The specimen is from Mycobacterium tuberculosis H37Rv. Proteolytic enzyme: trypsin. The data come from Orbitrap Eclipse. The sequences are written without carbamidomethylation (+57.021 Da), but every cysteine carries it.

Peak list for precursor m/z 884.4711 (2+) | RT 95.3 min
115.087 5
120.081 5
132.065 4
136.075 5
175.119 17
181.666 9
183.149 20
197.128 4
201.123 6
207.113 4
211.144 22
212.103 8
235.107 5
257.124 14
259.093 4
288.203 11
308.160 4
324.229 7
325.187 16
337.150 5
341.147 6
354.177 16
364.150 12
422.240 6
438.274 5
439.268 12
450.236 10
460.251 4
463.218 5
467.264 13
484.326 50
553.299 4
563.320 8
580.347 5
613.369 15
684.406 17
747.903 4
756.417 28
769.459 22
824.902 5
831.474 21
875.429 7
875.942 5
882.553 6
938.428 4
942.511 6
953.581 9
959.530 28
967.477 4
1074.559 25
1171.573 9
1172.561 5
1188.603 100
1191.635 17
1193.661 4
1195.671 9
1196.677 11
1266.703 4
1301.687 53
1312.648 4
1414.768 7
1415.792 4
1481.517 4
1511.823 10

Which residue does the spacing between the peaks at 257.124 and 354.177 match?
The observed gap, 97.053, agrees with the residue mass of proline (P), 97.053.

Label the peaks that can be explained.
175.119 y1+ +R, 484.326 y4+ +PLV, 613.369 y5+ +E, 684.406 y6+ +A, 831.474 y7+ +F, 959.530 y8+ +Q, 1074.559 y9+ +D, 1188.603 y10+ +N, 1301.687 y11+ +I, 1414.768 y12+ +L, 1511.823 y13+ +P, 756.417 y13++, 257.124 b3+ +AAN, 354.177 b4+ +P, 467.264 b5+ +L, 580.347 b6+ +I, 942.511 y8-NH3+, 1171.573 y10-NH3+, 747.903 y13-NH3++, 337.150 b4-NH3+, 450.236 b5-NH3+, 563.320 b6-NH3+, 115.087 a2+, 439.268 a5+, 183.149 PL-CO internal, 211.144 PL internal, 212.103 NP internal, 324.229 PLI internal, 325.187 NPL internal, 438.274 NPLI internal, 553.299 PLIND internal, 120.081 imm. F

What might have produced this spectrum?
AANPLINDQFAEPLVR (prob. 0.99)

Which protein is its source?
Putative S-adenosyl-L-methionine-dependent methyltransferase Rv0726c (Rv0726c, P9WFI7), residues 37 to 52.

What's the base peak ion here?
The ion y10+ gives the peak at m/z 1188.603; it corresponds to the last 10 residues (NDQFAEPLVR), charge 1+.

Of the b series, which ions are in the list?
b3, b4, b5 and b6.

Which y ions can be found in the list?
y1, y4, y5, y6, y7, y8, y9, y10, y11, y12 and y13.